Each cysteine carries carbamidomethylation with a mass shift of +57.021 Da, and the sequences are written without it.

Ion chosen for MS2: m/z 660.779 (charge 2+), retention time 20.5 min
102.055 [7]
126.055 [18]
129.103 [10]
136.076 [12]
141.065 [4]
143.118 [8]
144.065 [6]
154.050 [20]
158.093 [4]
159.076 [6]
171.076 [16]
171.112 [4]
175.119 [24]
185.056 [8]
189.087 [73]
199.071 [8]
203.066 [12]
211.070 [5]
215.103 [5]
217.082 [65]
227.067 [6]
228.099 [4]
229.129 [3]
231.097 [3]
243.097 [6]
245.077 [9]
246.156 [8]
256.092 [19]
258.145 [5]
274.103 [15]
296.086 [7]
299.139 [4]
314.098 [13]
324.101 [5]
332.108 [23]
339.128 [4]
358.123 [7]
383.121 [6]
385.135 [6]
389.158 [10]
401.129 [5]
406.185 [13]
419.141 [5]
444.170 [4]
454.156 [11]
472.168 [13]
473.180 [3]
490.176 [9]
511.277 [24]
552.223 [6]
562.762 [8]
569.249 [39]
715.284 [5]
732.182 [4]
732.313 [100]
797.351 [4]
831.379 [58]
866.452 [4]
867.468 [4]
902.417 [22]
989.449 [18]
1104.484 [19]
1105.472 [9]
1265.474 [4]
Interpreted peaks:
| m/z | ion |
|---|---|
| 175.12 | y1 +R |
| 246.16 | y2 +A |
| 406.19 | y3 +C |
| 569.25 | y4 +Y |
| 732.31 | y5 +Y |
| 831.38 | y6 +V |
| 902.42 | y7 +A |
| 989.45 | y8 +S |
| 1104.48 | y9 +D |
| 217.08 | b2 +SE |
| 332.11 | b3 +D |
| 419.14 | b4 +S |
| 490.18 | b5 +A |
| 158.09 | y1-NH3 |
| 229.13 | y2-NH3 |
| 389.16 | y3-NH3 |
| 552.22 | y4-NH3 |
| 715.28 | y5-NH3 |
| 199.07 | b2-H2O |
| 314.10 | b3-H2O |
| 401.13 | b4-H2O |
| 472.17 | b5-H2O |
| 189.09 | a2 |
| 141.07 | internal SA-H2O |
| 143.12 | internal AV-CO |
| 159.08 | internal SA |
| 171.11 | internal AV |
| 185.06 | internal DS-H2O |
| 203.07 | internal DS |
| 227.07 | internal ED-H2O |
| 245.08 | internal ED |
| 256.09 | internal DSA-H2O |
| 258.15 | internal SAV |
| 274.10 | internal DSA |
| 324.10 | internal YC |
| 102.06 | imm E |
| 136.08 | imm Y |
ID: SEDSAVYYCAR [almost certain, 99%]
Modified residues: only the fixed ones; Chemical formula: C55H81N15O21S; Calculated mass: 1319.5452 Da; Intensity explained: 76%; Bonds covered: 9 of 10; Precursor neutral mass: 1319.543 Da; Specificity: one end was not made by the enzyme; Order taken from the database: S1-E2

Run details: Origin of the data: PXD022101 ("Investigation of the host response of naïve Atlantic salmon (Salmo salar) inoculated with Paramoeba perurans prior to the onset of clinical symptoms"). Sample species: Salmo salar. Sample conditions: material: blood serum. Proteolytic enzyme: trypsin. Instrument: Q Exactive (fragmentation by HCD).